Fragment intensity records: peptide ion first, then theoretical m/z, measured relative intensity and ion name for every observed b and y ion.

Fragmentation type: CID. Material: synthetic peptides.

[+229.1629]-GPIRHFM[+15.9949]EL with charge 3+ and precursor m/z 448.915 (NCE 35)
132.1019 13 y1
261.1445 13 y2
327.2184 93 b4^2
384.2444 173 b2
395.7479 519 b5^2
408.1799 67 y3
469.2821 373 b6^2
497.3285 27 b3
542.7998 706 b7^2
555.2483 40 y4
607.3211 999 b8^2
653.4296 13 b4
692.3073 27 y5

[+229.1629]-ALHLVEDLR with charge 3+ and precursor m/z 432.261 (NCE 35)
175.1190 10 y1
276.1788 210 b3^2
288.2030 539 y2
332.7208 210 b4^2
372.7162 20 y6^2
382.2550 80 b5^2
403.2299 20 y3
414.2914 70 b2
446.7763 40 b6^2
504.2898 999 b7^2
532.2725 110 y4
551.3503 160 b3
631.3409 150 y5
664.4344 20 b4
744.4250 40 y6

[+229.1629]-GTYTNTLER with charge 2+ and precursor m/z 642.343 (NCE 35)
259.6503 41 y4^2
287.1917 184 b1
304.1616 41 y2
316.6718 20 y5^2
388.2393 143 b2
417.2456 82 y3
448.7273 61 y7^2
518.2933 82 y4
551.3027 265 b3
632.3362 265 y5
652.3503 224 b4
733.3839 143 y6
766.3933 408 b5
867.4410 591 b6
896.4472 265 y7
980.5250 510 b7
997.4949 184 y8
1109.5676 999 b8

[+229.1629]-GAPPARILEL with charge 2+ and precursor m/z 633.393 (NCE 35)
261.1445 10 y2
287.1917 180 b1
358.2288 460 b2
390.2399 170 b6^2
406.2554 20 y7^2
446.7820 60 b7^2
455.2816 80 b3
490.3004 20 y9^2
503.3240 230 b8^2
567.8453 999 b9^2
623.3714 50 b5
643.4138 10 y5
779.4725 10 b6
811.5036 50 y7
892.5566 20 b7
908.5564 619 y8
979.5935 80 y9
1005.6407 20 b8